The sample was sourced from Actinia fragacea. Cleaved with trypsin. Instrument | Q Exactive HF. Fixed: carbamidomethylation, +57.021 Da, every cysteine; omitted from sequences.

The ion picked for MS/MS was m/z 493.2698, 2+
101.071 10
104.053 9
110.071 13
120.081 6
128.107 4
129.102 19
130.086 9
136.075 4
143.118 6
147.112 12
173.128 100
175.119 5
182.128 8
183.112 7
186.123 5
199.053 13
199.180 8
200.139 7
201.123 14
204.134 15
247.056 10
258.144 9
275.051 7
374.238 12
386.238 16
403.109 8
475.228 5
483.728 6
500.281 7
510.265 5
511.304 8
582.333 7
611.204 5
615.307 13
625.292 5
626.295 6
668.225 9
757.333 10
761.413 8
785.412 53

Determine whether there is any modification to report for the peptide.
No, none to report.

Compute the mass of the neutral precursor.
984.525 Da, from (m/z − 1.00728) × 2.

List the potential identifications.
SIGIDNPAAK 0.99

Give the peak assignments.
173.128 a2+; 785.412 y8+; 129.102 y1-H2O+; 386.238 y4+; 201.123 b2+; 615.307 y6+; 147.112 y1+; 130.086 y1-NH3+; 258.144 b3+; 200.139 y2-H2O+; 500.281 y5+; 183.112 b2-H2O+

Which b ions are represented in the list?
b2 and b3.

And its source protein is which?
T-complex protein 1 subunit beta (LOC116289398, A0A6P8HHW9, Actinia tenebrosa), residues 71 to 80.

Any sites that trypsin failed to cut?
No, none.

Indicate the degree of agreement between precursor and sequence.
Calculated m/z 493.2693 implies an error of +1.1 ppm.